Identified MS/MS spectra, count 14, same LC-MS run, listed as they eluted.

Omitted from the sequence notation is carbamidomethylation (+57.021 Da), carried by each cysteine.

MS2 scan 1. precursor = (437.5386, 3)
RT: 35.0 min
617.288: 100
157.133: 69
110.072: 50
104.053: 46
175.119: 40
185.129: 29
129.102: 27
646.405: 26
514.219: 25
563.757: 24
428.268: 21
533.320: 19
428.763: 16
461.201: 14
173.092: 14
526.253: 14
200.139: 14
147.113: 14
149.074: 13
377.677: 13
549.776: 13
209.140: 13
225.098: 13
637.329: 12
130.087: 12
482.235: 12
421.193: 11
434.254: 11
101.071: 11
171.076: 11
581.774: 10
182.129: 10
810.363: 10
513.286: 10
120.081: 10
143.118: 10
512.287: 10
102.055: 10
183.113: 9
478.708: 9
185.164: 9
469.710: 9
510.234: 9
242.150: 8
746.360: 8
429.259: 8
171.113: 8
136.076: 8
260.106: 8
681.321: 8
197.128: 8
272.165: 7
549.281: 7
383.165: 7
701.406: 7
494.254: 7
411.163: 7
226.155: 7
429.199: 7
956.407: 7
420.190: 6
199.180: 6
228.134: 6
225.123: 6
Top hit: MQLQEACM(ox)RK (strong)
Modified residues: oxidation on M8
Theoretical neutral mass: 1309.5941 Da
Cleavages seen: 5 of 9
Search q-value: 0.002
Precursor neutral mass: 1309.594 Da
Annotated peaks: {"imm(M)": 104.05, "y_1-H2O": 129.10, "y_7-NH3 2+": 461.20, "y_8 2+": 526.25, "y_1": 147.11, "y_1-NH3": 130.09, "imm(Q)": 101.07, "y_9-NH3 2+": 581.77, "y_6": 810.36, "imm(E)": 102.06, "y_7 2+": 469.71, "y_6-CH4SO": 746.36, "b_2": 260.11, "y_5": 681.32, "y_8-CH4SO 2+": 494.25}

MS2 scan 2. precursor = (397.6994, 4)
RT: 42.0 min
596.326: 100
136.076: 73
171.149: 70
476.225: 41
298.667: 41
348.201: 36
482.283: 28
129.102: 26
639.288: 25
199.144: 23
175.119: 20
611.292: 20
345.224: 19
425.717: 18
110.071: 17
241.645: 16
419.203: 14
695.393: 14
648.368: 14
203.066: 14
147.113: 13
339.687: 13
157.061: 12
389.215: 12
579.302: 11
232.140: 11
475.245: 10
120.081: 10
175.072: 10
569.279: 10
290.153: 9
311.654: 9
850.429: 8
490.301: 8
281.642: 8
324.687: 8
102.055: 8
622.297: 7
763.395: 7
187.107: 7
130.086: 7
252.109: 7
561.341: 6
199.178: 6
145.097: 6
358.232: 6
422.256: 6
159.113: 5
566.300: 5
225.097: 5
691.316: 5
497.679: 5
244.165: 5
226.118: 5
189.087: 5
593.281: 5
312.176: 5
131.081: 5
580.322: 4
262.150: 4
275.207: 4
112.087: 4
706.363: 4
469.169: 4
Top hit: RFDGYVSDSATNKK (very strong)
Modified residues: none
Theoretical neutral mass: 1586.7689 Da
Cleavages seen: 10 of 13
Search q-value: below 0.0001
Precursor neutral mass: 1586.768 Da
Annotated peaks: {"imm(Y)": 136.08, "b_4": 476.23, "y_1-H2O": 129.10, "b_5": 639.29, "a_5": 611.29, "y_8 2+": 425.72, "b_3": 419.20, "y_6": 648.37, "y_1": 147.11, "y_9 2+": 475.25, "imm(F)": 120.08, "y_8": 850.43, "y_4": 490.30, "y_6 2+": 324.69, "y_7": 763.40, "y_1-NH3": 130.09, "y_5": 561.34, "y_2": 275.21, "imm(R-NH3)": 112.09}

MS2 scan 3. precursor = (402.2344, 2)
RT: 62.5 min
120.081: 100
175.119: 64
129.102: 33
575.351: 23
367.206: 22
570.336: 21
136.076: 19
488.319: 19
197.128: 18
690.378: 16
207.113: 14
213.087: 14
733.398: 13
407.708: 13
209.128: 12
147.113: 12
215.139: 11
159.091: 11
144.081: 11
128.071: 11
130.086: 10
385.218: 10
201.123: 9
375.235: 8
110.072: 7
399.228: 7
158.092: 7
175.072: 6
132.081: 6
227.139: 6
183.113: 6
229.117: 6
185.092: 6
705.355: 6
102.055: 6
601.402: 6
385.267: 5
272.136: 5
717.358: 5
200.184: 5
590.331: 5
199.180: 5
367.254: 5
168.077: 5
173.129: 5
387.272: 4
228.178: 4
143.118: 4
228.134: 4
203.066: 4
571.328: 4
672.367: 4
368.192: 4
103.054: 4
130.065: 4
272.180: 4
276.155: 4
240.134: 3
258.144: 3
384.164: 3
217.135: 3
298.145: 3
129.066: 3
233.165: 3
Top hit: LDSISLR (strong)
Modified residues: none
Theoretical neutral mass: 802.4549 Da
Cleavages seen: 5 of 6
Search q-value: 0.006
Precursor neutral mass: 802.454 Da
Annotated peaks: {"y_1": 175.12, "y_5": 575.35, "y_4": 488.32, "y_6": 690.38, "a_2": 201.12, "y_3": 375.24, "y_1-NH3": 158.09, "b_2": 229.12, "y_6-H2O": 672.37}

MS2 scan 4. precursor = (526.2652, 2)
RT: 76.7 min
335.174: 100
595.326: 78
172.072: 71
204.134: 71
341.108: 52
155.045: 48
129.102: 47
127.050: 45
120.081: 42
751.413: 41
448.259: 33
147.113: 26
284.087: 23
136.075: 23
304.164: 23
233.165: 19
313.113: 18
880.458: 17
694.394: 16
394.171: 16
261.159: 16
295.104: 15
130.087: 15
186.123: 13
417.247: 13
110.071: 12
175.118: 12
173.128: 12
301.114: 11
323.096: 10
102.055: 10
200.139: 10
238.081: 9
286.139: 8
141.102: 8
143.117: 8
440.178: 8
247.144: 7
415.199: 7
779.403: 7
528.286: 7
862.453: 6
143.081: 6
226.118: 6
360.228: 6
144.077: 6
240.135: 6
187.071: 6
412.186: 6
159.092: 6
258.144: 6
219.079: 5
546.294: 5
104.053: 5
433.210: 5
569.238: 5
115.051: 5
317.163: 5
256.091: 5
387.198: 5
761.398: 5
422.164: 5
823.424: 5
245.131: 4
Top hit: GNEGVFIMGK (very strong)
Modified residues: none
Theoretical neutral mass: 1050.5168 Da
Cleavages seen: 8 of 9
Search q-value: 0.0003
Precursor neutral mass: 1050.516 Da
Annotated peaks: {"y_3": 335.17, "y_5": 595.33, "b_2": 172.07, "y_2": 204.13, "b_4-NH3": 341.11, "b_2-NH3": 155.05, "y_1-H2O": 129.10, "imm(F)": 120.08, "y_7": 751.41, "y_4": 448.26, "y_1": 147.11, "b_3-NH3": 284.09, "internal GVF": 304.16, "internal FI-CO": 233.17, "y_8": 880.46, "y_6": 694.39, "internal FI": 261.16, "y_1-NH3": 130.09, "y_2-H2O": 186.12, "internal GVFI": 417.25, "b_3": 301.11, "imm(E)": 102.06, "internal EGV": 286.14, "b_5-NH3": 440.18, "internal VF": 247.14, "y_8-H2O": 862.45, "internal VFI": 360.23, "a_2": 144.08, "internal EG": 187.07, "imm(M)": 104.05, "internal EGVF": 433.21, "y_3-H2O": 317.16, "internal IM": 245.13}

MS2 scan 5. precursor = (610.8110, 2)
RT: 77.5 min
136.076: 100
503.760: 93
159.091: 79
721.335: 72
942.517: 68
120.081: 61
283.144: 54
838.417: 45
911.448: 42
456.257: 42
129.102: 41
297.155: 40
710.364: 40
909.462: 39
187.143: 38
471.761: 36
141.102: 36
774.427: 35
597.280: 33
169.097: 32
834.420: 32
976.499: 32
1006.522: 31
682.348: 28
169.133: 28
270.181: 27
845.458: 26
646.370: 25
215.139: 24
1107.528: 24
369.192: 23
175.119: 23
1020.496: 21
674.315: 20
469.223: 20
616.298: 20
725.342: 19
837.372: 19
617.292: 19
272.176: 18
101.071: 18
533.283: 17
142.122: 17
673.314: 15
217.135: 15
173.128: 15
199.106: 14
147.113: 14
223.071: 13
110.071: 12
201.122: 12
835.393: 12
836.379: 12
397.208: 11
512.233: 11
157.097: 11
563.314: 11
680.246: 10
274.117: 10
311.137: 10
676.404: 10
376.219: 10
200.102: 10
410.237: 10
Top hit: LSWISEETQK (very strong)
Modified residues: none
Theoretical neutral mass: 1219.6085 Da
Cleavages seen: 6 of 9
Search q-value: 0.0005
Precursor neutral mass: 1219.607 Da
Annotated peaks: {"imm(W)": 159.09, "y_6": 721.34, "y_1-H2O": 129.10, "y_7": 834.42, "y_9": 1107.53, "b_3-H2O": 369.19, "y_8": 1020.50, "y_5-H2O": 616.30, "imm(Q)": 101.07, "a_2": 173.13, "y_1": 147.11, "b_2": 201.12, "y_3": 376.22}
Another precursor seems to contribute: LTPAQLQFM(ox)R [z=2] - y_1 175.12, b_2 215.14, y_3 469.22, y_4 597.28, y_5 710.36, y_6 838.42, y_7 909.46

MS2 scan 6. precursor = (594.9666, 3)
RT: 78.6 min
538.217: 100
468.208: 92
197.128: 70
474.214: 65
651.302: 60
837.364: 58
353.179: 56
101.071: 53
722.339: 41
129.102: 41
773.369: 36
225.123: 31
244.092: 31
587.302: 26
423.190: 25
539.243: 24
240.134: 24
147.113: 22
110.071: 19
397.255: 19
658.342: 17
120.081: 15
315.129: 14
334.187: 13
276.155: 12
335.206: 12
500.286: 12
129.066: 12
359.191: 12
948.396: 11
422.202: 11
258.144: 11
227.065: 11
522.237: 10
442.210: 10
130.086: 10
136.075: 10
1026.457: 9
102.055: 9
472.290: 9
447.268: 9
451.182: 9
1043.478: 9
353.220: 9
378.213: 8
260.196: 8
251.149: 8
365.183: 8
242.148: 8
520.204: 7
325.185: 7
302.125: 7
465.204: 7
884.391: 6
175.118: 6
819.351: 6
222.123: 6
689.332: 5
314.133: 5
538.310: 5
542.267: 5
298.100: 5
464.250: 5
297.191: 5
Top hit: (pyro)-QKLFQEDNGM(ox)PVHLK (strong)
Modified residues: cyclisation to pyroglutamate on the N-terminus and oxidation on M10
Theoretical neutral mass: 1781.8771 Da
Cleavages seen: 8 of 14
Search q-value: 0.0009
Precursor neutral mass: 1781.878 Da
Annotated peaks: {"imm(Q)": 101.07, "y_1-H2O": 129.10, "b_2": 240.13, "y_1": 147.11, "imm(H)": 110.07, "y_3": 397.26, "imm(F)": 120.08, "b_3-H2O": 335.21, "b_4": 500.29, "b_9 2+": 522.24, "y_1-NH3": 130.09, "b_9-NH3": 1026.46, "imm(E)": 102.06, "a_4": 472.29, "b_9": 1043.48, "b_3": 353.22, "y_2": 260.20, "b_2-H2O": 222.12, "y_5 2+": 297.19}

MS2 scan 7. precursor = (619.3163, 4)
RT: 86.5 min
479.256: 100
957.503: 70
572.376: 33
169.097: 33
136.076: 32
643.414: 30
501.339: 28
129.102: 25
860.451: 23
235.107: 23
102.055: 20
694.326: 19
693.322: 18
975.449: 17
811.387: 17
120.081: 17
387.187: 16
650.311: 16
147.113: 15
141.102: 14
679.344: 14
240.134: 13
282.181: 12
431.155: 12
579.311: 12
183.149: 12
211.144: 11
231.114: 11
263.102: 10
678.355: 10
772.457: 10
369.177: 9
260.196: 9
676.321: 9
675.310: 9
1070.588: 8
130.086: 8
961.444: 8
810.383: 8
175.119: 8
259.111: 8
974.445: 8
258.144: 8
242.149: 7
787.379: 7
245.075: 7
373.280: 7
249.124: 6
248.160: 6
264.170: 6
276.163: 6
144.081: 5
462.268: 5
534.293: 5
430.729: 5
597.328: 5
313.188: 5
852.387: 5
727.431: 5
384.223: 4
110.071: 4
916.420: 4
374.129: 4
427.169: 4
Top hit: EKEPIVDNKNYGADEEAAGALLK (very strong)
Modified residues: none
Theoretical neutral mass: 2473.2336 Da
Cleavages seen: 11 of 22
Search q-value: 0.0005
Precursor neutral mass: 2473.236 Da
Annotated peaks: {"y_6": 572.38, "imm(Y)": 136.08, "y_7": 643.41, "y_5": 501.34, "y_1-H2O": 129.10, "a_1": 102.06, "b_3": 387.19, "y_1": 147.11, "b_2-H2O": 240.13, "b_5-H2O": 579.31, "y_8": 772.46, "b_3-H2O": 369.18, "y_2": 260.20, "y_1-NH3": 130.09, "b_2": 258.14, "internal GAL": 242.15, "b_14 2+": 787.38, "y_3": 373.28, "b_5": 597.33, "internal AGAL": 313.19, "b_16 2+": 916.42}

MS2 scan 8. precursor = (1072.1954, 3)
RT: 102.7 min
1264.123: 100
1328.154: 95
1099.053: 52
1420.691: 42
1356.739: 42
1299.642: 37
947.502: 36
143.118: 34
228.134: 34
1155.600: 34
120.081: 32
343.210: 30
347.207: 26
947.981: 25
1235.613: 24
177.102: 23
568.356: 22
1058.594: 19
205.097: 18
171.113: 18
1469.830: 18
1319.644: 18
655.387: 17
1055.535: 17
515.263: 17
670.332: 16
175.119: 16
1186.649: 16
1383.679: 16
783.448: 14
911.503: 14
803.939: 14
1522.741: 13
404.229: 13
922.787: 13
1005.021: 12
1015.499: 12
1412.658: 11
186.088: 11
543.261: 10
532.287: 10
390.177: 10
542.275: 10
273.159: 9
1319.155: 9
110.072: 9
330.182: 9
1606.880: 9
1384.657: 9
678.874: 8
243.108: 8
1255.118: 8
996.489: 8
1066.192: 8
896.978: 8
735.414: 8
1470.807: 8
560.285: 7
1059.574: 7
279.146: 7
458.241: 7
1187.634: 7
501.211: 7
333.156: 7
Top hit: GIGFGQGAGCLSTDTGEHLGLQFQQSPKPAR (very strong)
Modified residues: only the fixed ones
Theoretical neutral mass: 3213.5625 Da
Cleavages seen: 22 of 30
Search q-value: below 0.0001
Precursor neutral mass: 3213.564 Da
Annotated peaks: {"y_23 2+": 1264.12, "y_25 2+": 1328.15, "y_20 2+": 1099.05, "y_27 2+": 1420.69, "y_12": 1356.74, "y_24 2+": 1299.64, "y_17 2+": 947.50, "a_2": 143.12, "b_3": 228.13, "y_21 2+": 1155.60, "imm(F)": 120.08, "y_3": 343.21, "y_22 2+": 1235.61, "internal GF-CO": 177.10, "y_5": 568.36, "internal GF": 205.10, "b_2": 171.11, "y_13": 1469.83, "y_25-NH3 2+": 1319.64, "y_6": 655.39, "y_19 2+": 1055.54, "b_8-H2O": 670.33, "y_1": 175.12, "y_26-NH3 2+": 1383.68, "y_7": 783.45, "y_8": 911.50, "y_14 2+": 803.94, "y_29 2+": 1522.74, "y_18 2+": 1005.02, "y_29 3+": 1015.50, "internal GQ": 186.09, "b_6-NH3": 543.26, "a_6": 532.29, "internal GFGQ": 390.18, "b_6-H2O": 542.28, "y_25-H2O 2+": 1319.16, "imm(H)": 110.07, "y_14": 1606.88, "y_12 2+": 678.87, "internal GQG": 243.11, "y_23-H2O 2+": 1255.12, "y_28 3+": 996.49, "precursor-H2O 3+": 1066.19, "y_16 2+": 896.98, "y_13 2+": 735.41, "b_6": 560.29, "internal FGQ": 333.16}

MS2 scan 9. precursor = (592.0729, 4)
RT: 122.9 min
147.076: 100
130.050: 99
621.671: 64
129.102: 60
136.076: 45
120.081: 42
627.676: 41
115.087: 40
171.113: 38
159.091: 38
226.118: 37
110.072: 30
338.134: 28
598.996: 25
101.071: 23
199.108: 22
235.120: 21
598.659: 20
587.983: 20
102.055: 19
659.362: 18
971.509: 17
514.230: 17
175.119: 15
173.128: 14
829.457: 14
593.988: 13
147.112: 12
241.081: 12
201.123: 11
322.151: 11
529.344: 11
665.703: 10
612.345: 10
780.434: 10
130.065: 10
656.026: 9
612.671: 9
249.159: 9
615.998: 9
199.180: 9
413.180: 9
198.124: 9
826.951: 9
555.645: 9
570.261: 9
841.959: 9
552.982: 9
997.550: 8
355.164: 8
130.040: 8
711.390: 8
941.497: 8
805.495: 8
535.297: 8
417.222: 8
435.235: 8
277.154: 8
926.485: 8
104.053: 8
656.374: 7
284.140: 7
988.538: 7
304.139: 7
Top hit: TPWELKWTKIYLPHSLPQQ (very strong)
Modified residues: none
Theoretical neutral mass: 2364.2630 Da
Cleavages seen: 9 of 18
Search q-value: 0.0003
Precursor neutral mass: 2364.262 Da
Annotated peaks: {"y_1": 147.08, "y_1-NH3": 130.05, "imm(Y)": 136.08, "b_15 3+": 627.68, "a_2": 171.11, "imm(W)": 159.09, "internal PQ": 226.12, "imm(H)": 110.07, "b_14 3+ iso1": 599.00, "imm(Q)": 101.07, "b_2": 199.11, "internal PH": 235.12, "b_14 3+": 598.66, "imm(E)": 102.06, "b_4": 514.23, "internal SL-CO": 173.13, "internal SL": 201.12, "internal PHS": 322.15, "b_12 2+": 780.43, "internal IY-CO": 249.16, "internal PWE": 413.18, "internal PQ-CO": 198.12, "b_13 3+": 552.98, "b_16 2+": 997.55, "y_3-NH3": 355.16, "b_7": 941.50, "internal LPHS": 435.24, "internal IY": 277.15, "internal PW": 284.14, "b_16-H2O 2+": 988.54, "internal PHS-H2O": 304.14}

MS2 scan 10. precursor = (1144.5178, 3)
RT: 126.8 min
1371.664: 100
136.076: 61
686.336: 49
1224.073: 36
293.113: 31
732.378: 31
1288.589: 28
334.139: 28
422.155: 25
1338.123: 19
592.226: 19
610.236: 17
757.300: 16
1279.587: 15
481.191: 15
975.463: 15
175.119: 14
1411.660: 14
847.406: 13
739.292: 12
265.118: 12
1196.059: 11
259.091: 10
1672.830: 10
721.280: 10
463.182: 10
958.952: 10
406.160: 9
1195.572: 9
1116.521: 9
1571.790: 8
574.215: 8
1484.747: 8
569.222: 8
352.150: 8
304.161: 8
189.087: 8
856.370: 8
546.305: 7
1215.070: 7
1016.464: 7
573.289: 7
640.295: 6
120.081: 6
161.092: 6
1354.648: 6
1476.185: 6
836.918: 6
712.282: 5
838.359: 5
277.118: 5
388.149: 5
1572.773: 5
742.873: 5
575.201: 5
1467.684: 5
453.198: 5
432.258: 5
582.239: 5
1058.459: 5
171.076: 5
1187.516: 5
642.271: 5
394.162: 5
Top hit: STYEEFVEGTGSLDEDTSLPEGLQDWNKER (very strong)
Modified residues: none
Theoretical neutral mass: 3430.5325 Da
Cleavages seen: 22 of 29
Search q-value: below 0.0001
Precursor neutral mass: 3430.532 Da
Annotated peaks: {"y_11": 1371.66, "imm(Y)": 136.08, "y_11 2+": 686.34, "y_22 2+": 1224.07, "internal YE": 293.11, "y_5": 732.38, "y_23 2+": 1288.59, "b_3-H2O": 334.14, "internal YEE": 422.16, "y_24 2+": 1338.12, "b_5-H2O": 592.23, "b_5": 610.24, "b_6": 757.30, "y_23-H2O 2+": 1279.59, "b_4": 481.19, "y_7": 975.46, "y_1": 175.12, "y_25 2+": 1411.66, "y_6": 847.41, "b_6-H2O": 739.29, "internal TY": 265.12, "internal EE": 259.09, "y_14": 1672.83, "b_4-H2O": 463.18, "y_16 2+": 958.95, "internal EEF": 406.16, "y_19 2+": 1116.52, "y_13": 1571.79, "y_12": 1484.75, "internal YEEF": 569.22, "b_3": 352.15, "y_2": 304.16, "b_2": 189.09, "b_7": 856.37, "y_4": 546.31, "y_22-H2O 2+": 1215.07, "y_17 2+": 1016.46, "y_9 2+": 573.29, "internal PEGLQD": 640.30, "imm(F)": 120.08, "a_2": 161.09, "y_11-NH3": 1354.65, "y_26 2+": 1476.19, "y_14 2+": 836.92, "b_7-H2O": 838.36, "internal EF": 277.12, "internal EEF-H2O": 388.15, "y_12 2+": 742.87, "a_4": 453.20, "y_3": 432.26, "a_5": 582.24, "b_2-H2O": 171.08, "internal TYE": 394.16}

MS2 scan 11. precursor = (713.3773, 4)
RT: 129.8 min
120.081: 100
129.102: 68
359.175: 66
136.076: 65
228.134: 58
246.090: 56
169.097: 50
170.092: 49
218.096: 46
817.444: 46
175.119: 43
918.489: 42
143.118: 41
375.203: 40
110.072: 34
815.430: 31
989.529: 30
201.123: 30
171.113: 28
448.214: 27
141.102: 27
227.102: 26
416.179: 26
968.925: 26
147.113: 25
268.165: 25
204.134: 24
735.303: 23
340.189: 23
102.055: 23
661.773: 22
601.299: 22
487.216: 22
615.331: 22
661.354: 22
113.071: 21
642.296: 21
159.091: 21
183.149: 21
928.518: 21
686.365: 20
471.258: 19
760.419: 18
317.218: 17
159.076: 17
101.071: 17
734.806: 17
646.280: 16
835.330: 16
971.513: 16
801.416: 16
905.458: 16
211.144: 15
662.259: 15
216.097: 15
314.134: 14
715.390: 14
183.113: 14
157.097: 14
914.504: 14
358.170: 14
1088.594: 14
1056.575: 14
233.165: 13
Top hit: NMLFSGTNIAAGKAMGVVVATGVNTEIGK (strong)
Modified residues: none
Theoretical neutral mass: 2849.4779 Da
Cleavages seen: 11 of 28
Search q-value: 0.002
Precursor neutral mass: 2849.480 Da
Annotated peaks: {"imm(F)": 120.08, "y_1-H2O": 129.10, "b_3": 359.18, "b_2": 246.09, "a_2": 218.10, "y_8": 817.44, "y_9": 918.49, "y_10": 989.53, "y_1": 147.11, "y_2": 204.13, "imm(E)": 102.06, "y_6": 661.35, "y_7": 760.42, "y_3": 317.22, "y_10-H2O": 971.51, "y_11": 1088.59}
Another precursor seems to contribute: LNFLSPELPAVAEFSTNETM(ox)GHSADR [z=4] - y_1 175.12, b_2 228.13, b_3 375.20, y_4 448.21, y_6 642.30, b_7 801.42, b_8 914.50

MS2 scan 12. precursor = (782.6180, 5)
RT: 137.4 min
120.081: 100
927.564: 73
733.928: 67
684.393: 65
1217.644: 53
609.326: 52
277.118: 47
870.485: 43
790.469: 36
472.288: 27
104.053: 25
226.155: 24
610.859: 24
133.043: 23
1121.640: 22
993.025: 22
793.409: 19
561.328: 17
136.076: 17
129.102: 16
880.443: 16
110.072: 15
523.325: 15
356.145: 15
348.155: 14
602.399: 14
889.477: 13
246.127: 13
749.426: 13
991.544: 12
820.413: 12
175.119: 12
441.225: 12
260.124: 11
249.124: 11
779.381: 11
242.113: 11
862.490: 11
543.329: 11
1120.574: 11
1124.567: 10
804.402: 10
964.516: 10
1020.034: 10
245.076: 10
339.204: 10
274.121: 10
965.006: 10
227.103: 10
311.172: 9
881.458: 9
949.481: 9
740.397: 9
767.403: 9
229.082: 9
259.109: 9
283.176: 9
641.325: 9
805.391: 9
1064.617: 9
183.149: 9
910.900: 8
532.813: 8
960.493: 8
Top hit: (ac)-ADEPKPISPFKNLLAGGFGGMCLVFVGHPLDTVKVR (very strong)
Modified residues: acetylation on the N-terminus
Theoretical neutral mass: 3908.0481 Da
Cleavages seen: 19 of 35
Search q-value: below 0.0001
Precursor neutral mass: 3908.054 Da
Annotated peaks: {"imm(F)": 120.08, "y_8": 927.56, "y_13 2+": 733.93, "y_12 2+": 684.39, "y_15 2+": 870.49, "y_14 2+": 790.47, "imm(M)": 104.05, "internal PK": 226.16, "y_11 2+": 610.86, "imm(C(cam))": 133.04, "y_10": 1121.64, "y_18 2+": 993.03, "b_7": 793.41, "y_10 2+": 561.33, "b_8": 880.44, "imm(H)": 110.07, "internal PKPIS": 523.33, "y_5": 602.40, "b_17 2+": 889.48, "internal CL-CO": 246.13, "y_1": 175.12, "internal FVGH": 441.23, "b_10": 1124.57, "y_17 2+": 964.52, "b_20 2+": 1020.03, "internal DE": 245.08, "internal CL": 274.12, "internal EP": 227.10, "b_13 2+": 740.40, "b_2": 229.08, "y_9": 1064.62, "y_9 2+": 532.81}

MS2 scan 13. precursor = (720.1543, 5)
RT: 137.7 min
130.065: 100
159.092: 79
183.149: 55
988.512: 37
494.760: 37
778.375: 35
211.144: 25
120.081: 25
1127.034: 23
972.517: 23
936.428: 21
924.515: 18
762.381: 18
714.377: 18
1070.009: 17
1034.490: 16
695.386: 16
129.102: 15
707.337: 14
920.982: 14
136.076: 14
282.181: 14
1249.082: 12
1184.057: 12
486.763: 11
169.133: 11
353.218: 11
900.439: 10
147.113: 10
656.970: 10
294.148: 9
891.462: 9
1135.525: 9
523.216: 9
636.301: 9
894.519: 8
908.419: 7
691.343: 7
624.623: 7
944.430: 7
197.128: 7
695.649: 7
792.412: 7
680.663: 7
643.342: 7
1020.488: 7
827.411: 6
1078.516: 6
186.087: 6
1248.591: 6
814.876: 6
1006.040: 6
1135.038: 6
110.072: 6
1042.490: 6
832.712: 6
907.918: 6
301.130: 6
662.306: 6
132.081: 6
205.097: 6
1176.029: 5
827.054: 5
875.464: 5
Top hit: SKDFRDYLMSTHFWGPVANWGLPIAAINDM(ox)K (very strong)
Modified residues: oxidation on M30
Theoretical neutral mass: 3595.7381 Da
Cleavages seen: 16 of 30
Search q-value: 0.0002
Precursor neutral mass: 3595.735 Da
Annotated peaks: {"imm(W)": 159.09, "internal LP-CO": 183.15, "y_9": 988.51, "y_9 2+": 494.76, "y_7": 778.38, "internal LP": 211.14, "imm(F)": 120.08, "b_19 2+": 1127.03, "b_15 2+": 936.43, "y_9-CH4SO": 924.52, "y_7-CH4SO": 714.38, "b_18 2+": 1070.01, "b_17 2+": 1034.49, "y_1-H2O": 129.10, "y_6": 707.34, "imm(Y)": 136.08, "internal PIA": 282.18, "b_21 2+ iso1": 1249.08, "internal PV-CO": 169.13, "internal PIAA": 353.22, "y_1": 147.11, "b_16 3+": 656.97, "y_2": 294.15, "y_8": 891.46, "y_4": 523.22, "y_5": 636.30, "b_14 2+ iso1": 908.42, "b_15 3+": 624.62, "internal PV": 197.13, "y_6-CH4SO": 643.34, "internal AN": 186.09, "b_21 2+": 1248.59, "b_13 2+": 814.88, "imm(H)": 110.07, "b_14 2+": 907.92, "internal NW": 301.13}

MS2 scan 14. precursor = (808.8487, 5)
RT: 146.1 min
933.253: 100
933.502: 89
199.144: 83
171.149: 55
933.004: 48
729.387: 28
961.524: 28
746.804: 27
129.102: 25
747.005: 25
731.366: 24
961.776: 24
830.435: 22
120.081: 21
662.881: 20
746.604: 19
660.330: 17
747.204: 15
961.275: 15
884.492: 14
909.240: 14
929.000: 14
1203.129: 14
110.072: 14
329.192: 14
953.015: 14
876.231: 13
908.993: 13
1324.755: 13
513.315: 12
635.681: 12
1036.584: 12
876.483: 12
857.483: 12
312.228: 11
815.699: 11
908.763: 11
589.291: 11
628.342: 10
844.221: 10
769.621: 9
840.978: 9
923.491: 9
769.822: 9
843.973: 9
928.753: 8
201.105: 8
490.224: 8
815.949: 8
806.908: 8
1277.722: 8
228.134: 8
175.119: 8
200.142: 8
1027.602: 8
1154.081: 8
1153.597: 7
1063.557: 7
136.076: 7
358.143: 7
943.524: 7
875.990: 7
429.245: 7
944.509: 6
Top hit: VVLPMELPIRMLISSEDVLHSWAVPSLGLKTDAIPGR (strong)
Modified residues: none
Theoretical neutral mass: 4039.2003 Da
Cleavages seen: 12 of 36
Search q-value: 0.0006
Precursor neutral mass: 4039.207 Da
Annotated peaks: {"b_2": 199.14, "a_2": 171.15, "y_7": 729.39, "y_34 5+ iso1": 746.80, "y_34 5+ iso2": 747.01, "y_13 2+": 662.88, "y_34 5+": 746.60, "y_34 5+ iso3": 747.20, "y_17 2+": 884.49, "imm(H)": 110.07, "y_3": 329.19, "y_18 2+": 953.02, "y_13": 1324.76, "y_5": 513.32, "y_18 3+": 635.68, "y_8": 857.48, "b_3": 312.23, "y_6": 628.34, "y_16 2+": 840.98, "y_1": 175.12, "internal PME": 358.14, "y_8 2+": 429.25, "y_18-NH3 2+": 944.51}

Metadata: Sample species: Mus musculus. Experimental condition: genotype: wild type; material: heart; extract: integral membrane fraction (carbonate-extracted); time: adult. Peptides were generated by digestion with trypsin.